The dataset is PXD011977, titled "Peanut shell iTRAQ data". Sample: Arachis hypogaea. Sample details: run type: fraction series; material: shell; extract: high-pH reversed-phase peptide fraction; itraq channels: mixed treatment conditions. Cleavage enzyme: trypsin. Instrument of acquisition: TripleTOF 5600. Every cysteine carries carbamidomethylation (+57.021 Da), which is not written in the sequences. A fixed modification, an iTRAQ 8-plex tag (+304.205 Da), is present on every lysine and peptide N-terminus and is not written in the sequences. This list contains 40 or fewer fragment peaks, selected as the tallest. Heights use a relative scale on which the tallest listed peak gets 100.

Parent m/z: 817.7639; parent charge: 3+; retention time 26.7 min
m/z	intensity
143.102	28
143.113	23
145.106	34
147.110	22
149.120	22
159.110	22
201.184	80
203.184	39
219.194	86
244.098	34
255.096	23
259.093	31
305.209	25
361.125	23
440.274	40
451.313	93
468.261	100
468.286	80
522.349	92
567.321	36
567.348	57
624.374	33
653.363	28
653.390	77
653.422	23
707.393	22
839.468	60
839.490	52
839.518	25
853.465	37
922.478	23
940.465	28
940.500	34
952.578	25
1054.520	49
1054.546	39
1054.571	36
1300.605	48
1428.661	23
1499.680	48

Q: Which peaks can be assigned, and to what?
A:
451.313  y1 +K
522.349  y2 +A
653.390  y3 +M
839.490  y5 +SV
952.578  y6 +I
567.348  b2 +YV
624.374  b3 +G
853.465  b5 +TQ
940.500  b6 +S
1054.546  b8 +GG
1300.605  b10 +MD
1428.661  b11 +Q
1499.680  b12 +A
468.286  y6-NH3²⁺
567.321  y8-H2O²⁺
707.393  b4-H2O
922.478  b6-H2O
440.274  a1
305.209  whole tag

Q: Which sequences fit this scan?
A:
  YVGTQSGGMDQAISVMAK (99%)

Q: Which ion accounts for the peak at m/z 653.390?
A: The annotation at m/z 653.390 is y3, which stands for the last 3 residues (MAK), charge 1+.

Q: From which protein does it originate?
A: Galactokinase (Ahy_A01g001101, A0A445EM30), residues 202 to 219 (not unique: other genes encoding it, 1).

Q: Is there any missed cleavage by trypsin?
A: No missed sites.

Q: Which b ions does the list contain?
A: b2, b3, b5, b6, b8, b10, b11 and b12.